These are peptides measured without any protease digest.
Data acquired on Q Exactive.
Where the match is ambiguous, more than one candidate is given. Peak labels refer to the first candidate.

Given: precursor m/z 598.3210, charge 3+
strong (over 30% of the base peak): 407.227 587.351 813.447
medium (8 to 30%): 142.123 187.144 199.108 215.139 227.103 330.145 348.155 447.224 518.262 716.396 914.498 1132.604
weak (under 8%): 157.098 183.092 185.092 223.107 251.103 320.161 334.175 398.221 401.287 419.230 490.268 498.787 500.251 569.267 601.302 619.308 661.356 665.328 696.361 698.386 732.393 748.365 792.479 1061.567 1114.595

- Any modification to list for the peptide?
  None.

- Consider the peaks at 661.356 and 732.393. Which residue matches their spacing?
  The step is 71.037; alanine (A) has residue mass 71.037 and matches it.

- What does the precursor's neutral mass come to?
  That works out to 1791.941 Da: (m/z − 1.00728) × 3.

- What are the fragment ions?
  int(PS-CO) = 157.098 | int(PS) = 185.092 | a2 = 187.144 | int(TP) = 199.108 | b2 = 215.139 | int(SY-CO) = 223.107 | int(PE) = 227.103 | int(SY) = 251.103 | int(AFT) = 320.161 | int(PSY-H2O) = 330.145 | int(YVA) = 334.175 | int(PSY) = 348.155 | y7-H2O^2 = 398.221 | y3 = 401.287 | y7^2 = 407.227 | int(VAFT) = 419.230 | int(PSYV) = 447.224 | int(PSYVA) = 518.262 | int(PEGER) = 569.267 | y5 = 587.351 | b6 = 661.356 | int(PSYVAF) = 665.328 | y6-H2O = 698.386 | y6 = 716.396 | b7 = 732.393 | y7 = 813.447 | y8 = 914.498 | y9 = 1061.567 | y10-H2O = 1114.595 | y10 = 1132.604

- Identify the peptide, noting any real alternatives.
  ITPSYVAFTPEGERLI
Assignment confidence: 99%

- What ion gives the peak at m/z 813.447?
  The ion at m/z 813.447 is y7, corresponding to the last 7 residues (PEGERLI), charge 1+.